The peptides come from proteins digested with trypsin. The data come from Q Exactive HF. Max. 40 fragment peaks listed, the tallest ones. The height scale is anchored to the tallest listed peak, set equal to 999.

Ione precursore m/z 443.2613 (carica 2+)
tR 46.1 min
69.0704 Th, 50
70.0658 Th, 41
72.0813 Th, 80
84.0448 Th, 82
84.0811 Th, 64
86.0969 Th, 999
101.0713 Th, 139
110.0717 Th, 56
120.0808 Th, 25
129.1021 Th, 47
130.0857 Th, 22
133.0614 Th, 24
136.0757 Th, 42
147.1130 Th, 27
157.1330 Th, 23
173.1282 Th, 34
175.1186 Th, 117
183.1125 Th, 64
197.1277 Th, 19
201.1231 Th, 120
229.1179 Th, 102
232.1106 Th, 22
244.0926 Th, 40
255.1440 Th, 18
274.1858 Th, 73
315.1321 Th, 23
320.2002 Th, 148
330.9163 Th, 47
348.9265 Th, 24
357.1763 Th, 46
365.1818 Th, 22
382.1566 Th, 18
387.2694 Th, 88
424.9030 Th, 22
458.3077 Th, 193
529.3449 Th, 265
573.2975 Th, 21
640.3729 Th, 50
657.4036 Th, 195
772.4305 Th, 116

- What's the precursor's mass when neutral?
  884.508 Da, calculated as (m/z − 1.00728) × 2.

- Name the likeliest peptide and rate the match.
  IDQAALVR [high]

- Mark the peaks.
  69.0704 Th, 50 ?
70.0658 Th, 41 ?
72.0813 Th, 80 immonium V
84.0448 Th, 82 immonium Q-NH3
84.0811 Th, 64 ?
86.0969 Th, 999 immonium L/I
101.0713 Th, 139 immonium Q
110.0717 Th, 56 ?
120.0808 Th, 25 ?
129.1021 Th, 47 ?
130.0857 Th, 22 ?
133.0614 Th, 24 ?
136.0757 Th, 42 ?
147.1130 Th, 27 ?
157.1330 Th, 23 ?
173.1282 Th, 34 ?
175.1186 Th, 117 y1
183.1125 Th, 64 ?
197.1277 Th, 19 ?
201.1231 Th, 120 a2
229.1179 Th, 102 b2
232.1106 Th, 22 ?
244.0926 Th, 40 internal DQ
255.1440 Th, 18 ?
274.1858 Th, 73 y2
315.1321 Th, 23 internal DQA
320.2002 Th, 148 ?
330.9163 Th, 47 ?
348.9265 Th, 24 ?
357.1763 Th, 46 b3
365.1818 Th, 22 ?
382.1566 Th, 18 ?
387.2694 Th, 88 y3
424.9030 Th, 22 ?
458.3077 Th, 193 y4
529.3449 Th, 265 y5
573.2975 Th, 21 ?
640.3729 Th, 50 y6-NH3
657.4036 Th, 195 y6
772.4305 Th, 116 y7

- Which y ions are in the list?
  y1, y2, y3, y4, y5, y6 and y7.

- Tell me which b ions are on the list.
  b2 and b3.

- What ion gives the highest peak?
  At m/z 86.0969 the ion is immonium L/I, which denotes the immonium ion of leucine or isoleucine.